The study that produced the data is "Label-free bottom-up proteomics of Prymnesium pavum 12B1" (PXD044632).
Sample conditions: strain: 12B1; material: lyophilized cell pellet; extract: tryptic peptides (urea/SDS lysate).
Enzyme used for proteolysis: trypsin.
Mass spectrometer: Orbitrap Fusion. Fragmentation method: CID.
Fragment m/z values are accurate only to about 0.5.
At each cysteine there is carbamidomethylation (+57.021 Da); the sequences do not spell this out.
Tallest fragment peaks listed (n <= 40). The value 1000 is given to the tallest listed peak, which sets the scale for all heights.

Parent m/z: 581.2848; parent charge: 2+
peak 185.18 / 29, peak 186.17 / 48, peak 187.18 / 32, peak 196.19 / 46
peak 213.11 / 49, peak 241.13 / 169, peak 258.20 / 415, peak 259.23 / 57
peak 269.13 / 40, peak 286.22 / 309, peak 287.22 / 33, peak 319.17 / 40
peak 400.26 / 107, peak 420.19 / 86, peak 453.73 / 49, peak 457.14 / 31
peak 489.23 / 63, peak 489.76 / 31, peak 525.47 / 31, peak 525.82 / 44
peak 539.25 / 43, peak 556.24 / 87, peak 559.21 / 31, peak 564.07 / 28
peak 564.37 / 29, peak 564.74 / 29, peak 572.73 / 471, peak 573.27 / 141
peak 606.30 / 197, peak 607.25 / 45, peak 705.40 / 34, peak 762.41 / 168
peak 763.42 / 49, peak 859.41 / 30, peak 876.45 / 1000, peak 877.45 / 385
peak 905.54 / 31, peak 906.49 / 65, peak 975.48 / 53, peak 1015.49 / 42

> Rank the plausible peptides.
WVNGVWTGDK (firm)

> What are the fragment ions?
a2 258.20
b2-NH3 269.13
b2 286.22
y3 319.17
b3 400.26
y4 420.19
b4 457.14
b5-NH3 539.25
b5 556.24
precursor-H2O^2 572.73
precursor-NH3^2 573.27
y5 606.30
y5 13C 607.25
y6 705.40
y7 762.41
y7 13C 763.42
y8-NH3 859.41
y8 876.45
y8 13C 877.45
y9 975.48
b9 1015.49

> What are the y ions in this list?
y3, y4, y5, y6, y7, y8 and y9.